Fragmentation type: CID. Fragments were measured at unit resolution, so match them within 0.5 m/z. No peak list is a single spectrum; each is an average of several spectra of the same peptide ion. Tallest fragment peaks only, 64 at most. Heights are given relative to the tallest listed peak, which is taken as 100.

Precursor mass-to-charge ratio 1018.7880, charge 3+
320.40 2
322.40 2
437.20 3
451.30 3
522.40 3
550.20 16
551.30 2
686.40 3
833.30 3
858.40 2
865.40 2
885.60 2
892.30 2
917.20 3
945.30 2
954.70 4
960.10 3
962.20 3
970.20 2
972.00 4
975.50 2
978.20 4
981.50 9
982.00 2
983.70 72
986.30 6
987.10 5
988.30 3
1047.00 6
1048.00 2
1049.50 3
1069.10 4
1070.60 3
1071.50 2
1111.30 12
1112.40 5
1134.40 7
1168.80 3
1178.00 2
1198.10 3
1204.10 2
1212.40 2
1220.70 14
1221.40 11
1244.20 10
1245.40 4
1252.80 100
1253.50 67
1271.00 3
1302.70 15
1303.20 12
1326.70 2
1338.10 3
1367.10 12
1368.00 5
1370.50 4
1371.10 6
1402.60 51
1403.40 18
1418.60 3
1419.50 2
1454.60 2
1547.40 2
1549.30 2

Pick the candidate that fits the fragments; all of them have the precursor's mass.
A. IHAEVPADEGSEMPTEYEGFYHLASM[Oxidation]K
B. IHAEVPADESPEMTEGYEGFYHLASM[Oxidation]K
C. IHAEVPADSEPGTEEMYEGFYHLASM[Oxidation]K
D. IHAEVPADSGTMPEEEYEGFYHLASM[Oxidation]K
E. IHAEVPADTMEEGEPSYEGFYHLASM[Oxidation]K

The answer is B, IHAEVPADESPEMTEGYEGFYHLASM[Oxidation]K. A count of matched b and y ions gives 18 for A, 22 for B, 18 for C, 16 for D and 16 for E.

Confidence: 98%
Peak assignments: 451.30 (b4) | 550.20 (b5) | 551.30 (b5 M+1) | 833.30 (b8) | 865.40 (y7) | 981.50 (y26^3) | 1047.00 (y18^2) | 1049.50 (b10) | 1111.30 (y19^2) | 1244.20 (y22-18^2) | 1252.80 (y22^2) | 1302.70 (y23^2) | 1367.10 (y24^2) | 1402.60 (y25^2) | 1418.60 (y12) | 1419.50 (y12 M+1)